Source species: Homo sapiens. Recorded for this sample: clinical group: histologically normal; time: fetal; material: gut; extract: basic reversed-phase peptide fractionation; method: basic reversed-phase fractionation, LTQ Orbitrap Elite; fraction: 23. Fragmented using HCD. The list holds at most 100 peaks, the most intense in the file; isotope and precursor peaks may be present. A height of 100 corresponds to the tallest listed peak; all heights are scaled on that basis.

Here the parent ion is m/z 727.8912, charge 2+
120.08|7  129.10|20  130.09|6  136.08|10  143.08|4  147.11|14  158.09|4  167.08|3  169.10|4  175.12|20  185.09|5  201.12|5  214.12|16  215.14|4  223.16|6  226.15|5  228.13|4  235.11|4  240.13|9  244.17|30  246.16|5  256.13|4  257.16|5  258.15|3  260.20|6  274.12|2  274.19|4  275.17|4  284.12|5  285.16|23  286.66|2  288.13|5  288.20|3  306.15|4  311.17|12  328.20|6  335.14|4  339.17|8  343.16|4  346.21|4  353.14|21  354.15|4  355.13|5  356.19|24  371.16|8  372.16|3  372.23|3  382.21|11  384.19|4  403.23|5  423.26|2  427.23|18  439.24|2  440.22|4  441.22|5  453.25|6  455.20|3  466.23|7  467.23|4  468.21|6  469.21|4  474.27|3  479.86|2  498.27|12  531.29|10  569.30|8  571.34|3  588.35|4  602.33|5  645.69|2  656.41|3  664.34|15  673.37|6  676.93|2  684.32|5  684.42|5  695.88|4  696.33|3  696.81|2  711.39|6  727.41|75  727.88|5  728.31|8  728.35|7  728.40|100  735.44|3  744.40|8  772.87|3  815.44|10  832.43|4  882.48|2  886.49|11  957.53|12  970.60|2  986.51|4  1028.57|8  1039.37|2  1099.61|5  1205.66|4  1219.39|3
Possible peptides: {"AAAAAAAAAAAAAGAGAGAK": "99%"}
Monoisotopic mass: 1453.7637 Da; Explained intensity: 27%; Backbone bonds with an ion: 17 of 19; Protein match: Solute carrier family 12 member 2 (SLC12A2, P55011); Protein positions: 95-114; Measured neutral mass: 1453.768 Da; Residues whose order the peaks leave open: G18-A19
Peak labels:
129.10: y1-H2O+
130.09: y1-NH3+
143.08: b2+
147.11: y1+
201.12: y2-NH3+
214.12: b3+
257.16: y3-H2O+
258.15: y3-NH3+
275.17: y3+
285.16: b4+
328.20: y4-H2O+
346.21: y4+
356.19: b5+
403.23: y5+
427.23: b6+
474.27: y6+
498.27: b7+
531.29: y7+
569.30: b8+
602.33: y8+
673.37: y9+
744.40: y10+
815.44: y11+